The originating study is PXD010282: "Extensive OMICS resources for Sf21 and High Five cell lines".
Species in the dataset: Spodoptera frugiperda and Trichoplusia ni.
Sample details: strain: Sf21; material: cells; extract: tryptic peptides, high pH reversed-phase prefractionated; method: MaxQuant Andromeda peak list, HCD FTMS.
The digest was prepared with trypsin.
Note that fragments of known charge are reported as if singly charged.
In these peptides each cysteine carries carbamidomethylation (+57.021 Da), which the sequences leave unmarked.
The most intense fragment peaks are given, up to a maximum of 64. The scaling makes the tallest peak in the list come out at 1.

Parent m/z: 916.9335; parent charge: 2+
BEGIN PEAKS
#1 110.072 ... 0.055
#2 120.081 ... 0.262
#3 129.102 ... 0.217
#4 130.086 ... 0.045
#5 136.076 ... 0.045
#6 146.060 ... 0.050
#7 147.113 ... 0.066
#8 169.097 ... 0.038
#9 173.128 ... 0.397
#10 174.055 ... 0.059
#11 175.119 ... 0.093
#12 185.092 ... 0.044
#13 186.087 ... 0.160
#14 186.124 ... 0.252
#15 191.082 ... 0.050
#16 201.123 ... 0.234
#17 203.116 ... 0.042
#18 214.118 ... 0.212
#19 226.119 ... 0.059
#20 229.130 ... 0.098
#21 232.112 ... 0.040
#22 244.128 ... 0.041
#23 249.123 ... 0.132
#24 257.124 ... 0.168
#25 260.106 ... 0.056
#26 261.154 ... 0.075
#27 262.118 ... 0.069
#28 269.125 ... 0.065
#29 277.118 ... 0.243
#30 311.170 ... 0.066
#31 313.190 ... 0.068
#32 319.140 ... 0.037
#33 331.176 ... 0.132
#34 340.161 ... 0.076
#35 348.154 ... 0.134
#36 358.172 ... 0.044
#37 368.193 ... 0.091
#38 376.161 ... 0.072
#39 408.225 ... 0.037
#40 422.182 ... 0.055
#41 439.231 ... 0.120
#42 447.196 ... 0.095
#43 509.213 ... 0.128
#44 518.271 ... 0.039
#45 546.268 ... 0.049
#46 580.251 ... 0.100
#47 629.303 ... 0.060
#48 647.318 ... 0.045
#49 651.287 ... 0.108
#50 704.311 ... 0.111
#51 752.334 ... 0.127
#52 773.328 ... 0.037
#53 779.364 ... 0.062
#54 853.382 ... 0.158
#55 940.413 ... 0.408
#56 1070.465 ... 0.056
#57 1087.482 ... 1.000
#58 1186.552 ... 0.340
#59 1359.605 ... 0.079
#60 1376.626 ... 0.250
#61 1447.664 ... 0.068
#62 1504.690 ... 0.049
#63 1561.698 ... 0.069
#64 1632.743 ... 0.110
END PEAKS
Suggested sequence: TVAGGAW[+3.9949]VFSTTAASSCR, strong
Mods: oxidation to kynurenine on W7
Molecular formula: C77H121N23O27S
Monoisotopic mass: 1831.8523 Da
Error: +0.1 ppm
Bond coverage: 15 of 17
Taxon: Spodoptera frugiperda
Ion assignments: y10 (1087.482); y9 (940.413); a2 (173.128); y11 (1186.552); Imm-F (120.081); y12 (1376.626); b2 (201.123); int(AGGA) (257.124); int(AGG) (186.087); y8 (853.382); y4 (509.213); y7 (752.334); b6-H2O (439.231); y16 (1632.743); y6 (651.287); y5 (580.251); y1 (175.119); b5-H2O (368.193); y12-NH3 (1359.605); int(GGAW[+3.9949]) (376.161); int(AW[+3.9949]) (262.118); y15 (1561.698); y13 (1447.664); b4-H2O (311.170); b7-H2O (629.303); int(TAA-H2O) (226.119); y10-NH3 (1070.465); y3 (422.182); y14 (1504.690); b7 (647.318); int(TAA) (244.128); int(GAW[+3.9949]) (319.140)